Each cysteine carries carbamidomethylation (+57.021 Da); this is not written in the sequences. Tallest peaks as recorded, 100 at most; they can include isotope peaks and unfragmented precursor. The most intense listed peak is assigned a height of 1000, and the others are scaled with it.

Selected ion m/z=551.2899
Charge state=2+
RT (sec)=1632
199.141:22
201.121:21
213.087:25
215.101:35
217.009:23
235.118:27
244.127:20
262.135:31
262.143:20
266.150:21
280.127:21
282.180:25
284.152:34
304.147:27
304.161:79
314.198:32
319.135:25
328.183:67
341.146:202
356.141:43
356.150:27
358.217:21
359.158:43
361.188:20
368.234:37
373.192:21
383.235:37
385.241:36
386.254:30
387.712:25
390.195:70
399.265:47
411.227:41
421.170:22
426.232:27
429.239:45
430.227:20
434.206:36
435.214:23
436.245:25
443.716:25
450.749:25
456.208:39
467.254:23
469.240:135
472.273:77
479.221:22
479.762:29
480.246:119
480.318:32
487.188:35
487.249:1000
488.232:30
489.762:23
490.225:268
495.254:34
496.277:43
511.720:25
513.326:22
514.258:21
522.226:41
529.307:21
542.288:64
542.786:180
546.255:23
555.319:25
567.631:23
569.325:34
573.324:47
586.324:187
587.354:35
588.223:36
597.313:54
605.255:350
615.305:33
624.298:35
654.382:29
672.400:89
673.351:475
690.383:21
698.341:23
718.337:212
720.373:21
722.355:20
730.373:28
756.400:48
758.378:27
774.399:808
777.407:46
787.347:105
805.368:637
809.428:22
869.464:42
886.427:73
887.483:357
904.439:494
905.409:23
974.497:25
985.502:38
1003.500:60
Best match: DVITSVPGADK
Confidence in the match: very strong, 99%
Molecular formula: C47H80N12O18
Theoretical neutral mass: 1100.5714 Da
Precursor mass error: -5.5 ppm
Backbone bonds with an ion: 7 of 10
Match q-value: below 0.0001
From protein: 2-isopropylmalate synthase (leuA, B8H607)
Residues: 196-206
Taxon: Caulobacter vibrioides
Precursor neutral mass: 1100.565 Da
Residues the ladder does not order: D1-V2, G8-A9, D10-K11
Interpreted peaks: 215.101 -> b2 | 244.127 -> y5^2 | 262.143 -> y2 | 328.183 -> b3 | 341.146 -> int(PGAD) | 390.195 -> y4 | 411.227 -> b4-18 | 429.239 -> b4 | 469.240 -> y5-18 | 487.249 -> y5 | 542.288 -> parent-18^2 | 542.786 -> parent-17^2 | 586.324 -> y6 | 597.313 -> b6-18 | 673.351 -> y7 | 756.400 -> y8-18 | 774.399 -> y8 | 869.464 -> y9-18 | 887.483 -> y9

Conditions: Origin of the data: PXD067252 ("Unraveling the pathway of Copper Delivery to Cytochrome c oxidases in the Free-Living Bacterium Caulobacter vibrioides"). The sample was prepared from Caulobacter vibrioides NA1000. Recorded for this sample: strain: NA1000; material: whole cells. Proteins were cut into peptides with trypsin. Acquisition instrument: timsTOF Pro.